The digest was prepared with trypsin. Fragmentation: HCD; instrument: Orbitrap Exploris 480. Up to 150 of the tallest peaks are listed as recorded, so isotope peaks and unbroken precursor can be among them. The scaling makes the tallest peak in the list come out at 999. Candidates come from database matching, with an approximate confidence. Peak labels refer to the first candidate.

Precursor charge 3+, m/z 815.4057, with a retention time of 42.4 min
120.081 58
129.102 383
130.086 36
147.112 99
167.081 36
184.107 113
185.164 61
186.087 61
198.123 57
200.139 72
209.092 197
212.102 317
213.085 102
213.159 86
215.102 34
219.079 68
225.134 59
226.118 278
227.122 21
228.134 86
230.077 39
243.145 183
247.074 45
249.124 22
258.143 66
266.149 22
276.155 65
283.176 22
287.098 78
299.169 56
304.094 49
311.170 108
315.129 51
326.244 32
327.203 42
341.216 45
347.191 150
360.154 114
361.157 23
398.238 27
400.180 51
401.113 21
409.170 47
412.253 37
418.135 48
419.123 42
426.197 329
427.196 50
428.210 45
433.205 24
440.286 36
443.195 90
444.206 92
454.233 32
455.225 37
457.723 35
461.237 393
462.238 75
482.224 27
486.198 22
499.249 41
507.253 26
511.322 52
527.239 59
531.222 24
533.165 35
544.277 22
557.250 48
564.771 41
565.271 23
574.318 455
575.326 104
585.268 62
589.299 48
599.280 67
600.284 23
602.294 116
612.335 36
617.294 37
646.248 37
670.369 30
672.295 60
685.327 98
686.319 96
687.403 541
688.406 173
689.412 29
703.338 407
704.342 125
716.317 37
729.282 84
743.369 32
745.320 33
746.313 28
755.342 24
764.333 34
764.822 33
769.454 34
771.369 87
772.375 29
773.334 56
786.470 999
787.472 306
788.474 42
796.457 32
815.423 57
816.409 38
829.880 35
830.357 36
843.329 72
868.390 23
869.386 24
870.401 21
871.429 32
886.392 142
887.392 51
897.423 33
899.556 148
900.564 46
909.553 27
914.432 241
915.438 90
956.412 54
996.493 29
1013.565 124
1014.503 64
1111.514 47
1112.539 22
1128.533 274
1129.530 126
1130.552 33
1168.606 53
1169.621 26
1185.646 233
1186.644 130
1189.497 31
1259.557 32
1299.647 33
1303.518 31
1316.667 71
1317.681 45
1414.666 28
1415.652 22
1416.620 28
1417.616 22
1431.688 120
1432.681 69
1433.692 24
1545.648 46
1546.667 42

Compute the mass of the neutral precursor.
In daltons, 2443.195, from (m/z − 1.00728) × 3.

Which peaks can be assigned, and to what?
147.112 is y1, 276.155 is y2, 347.191 is y3, 461.237 is y4, 574.318 is y5, 687.403 is y6, 786.470 is y7, 899.556 is y8, 1185.646 is y11, 1316.667 is y12, 871.429 is y16^2, 243.145 is b2, 455.225 is b4, 602.294 is b5, 703.338 is b6, 914.432 is b8, 457.723 is b8^2, 507.253 is b9^2, 1128.533 is b10, 564.771 is b10^2, 1259.557 is b11, 716.317 is b13^2, 1545.648 is b14, 773.334 is b14^2, 829.880 is b15^2, 129.102 is y1-H2O, 130.086 is y1-NH3, 258.143 is y2-H2O, 444.206 is y4-NH3, 670.369 is y6-NH3, 769.454 is y7-NH3, 1168.606 is y11-NH3, 1299.647 is y12-NH3, 1414.666 is y13-NH3, 225.134 is b2-H2O, 226.118 is b2-NH3, 585.268 is b5-NH3, 685.327 is b6-H2O, 686.319 is b6-NH3, 1111.514 is b10-NH3, 764.333 is b14-H2O^2, 764.822 is b14-NH3^2, 870.401 is b16-H2O^2, 184.107 is internal-PN-CO, 185.164 is internal-IV-CO, 186.087 is internal-NA, 200.139 is internal-NI-CO, 212.102 is internal-PN, 213.085 is internal-PD, 213.159 is internal-IV, 215.102 is internal-VD, 219.079 is internal-DM-CO, 228.134 is internal-NI, 230.077 is internal-DN, 247.074 is internal-DM, 249.124 is internal-FT, 287.098 is internal-GDN, 299.169 is internal-INA, 304.094 is internal-DMG, 311.170 is internal-PNV, 315.129 is internal-NAE, 326.244 is internal-IVI, 327.203 is internal-NIV, 341.216 is internal-IIN, 360.154 is internal-PDF, 400.180 is internal-GDNI, 412.253 is internal-IINA, 418.135 is internal-MGDN, 419.123 is internal-DMGD, 426.197 is internal-PNVD, 428.210 is internal-INAE, 440.286 is internal-NIVI, 672.295 is internal-PDFTPN, 120.081 is imm. F, 227.122 is b2-NH3 13C, 361.157 is internal-PDF 13C, 427.196 is internal-PNVD 13C, 462.238 is y4 13C, 565.271 is b10^2 13C, 575.326 is y5 13C, 688.406 is y6 13C, 689.412 is y6 13C2, 704.342 is b6 13C, 787.472 is y7 13C, 788.474 is y7 13C2, 900.564 is y8 13C, 915.438 is b8 13C, 1129.530 is b10 13C, 1186.644 is y11 13C, 1317.681 is y12 13C

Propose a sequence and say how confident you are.
NKPDFTPNVDMGDNIVIINAEK, near certain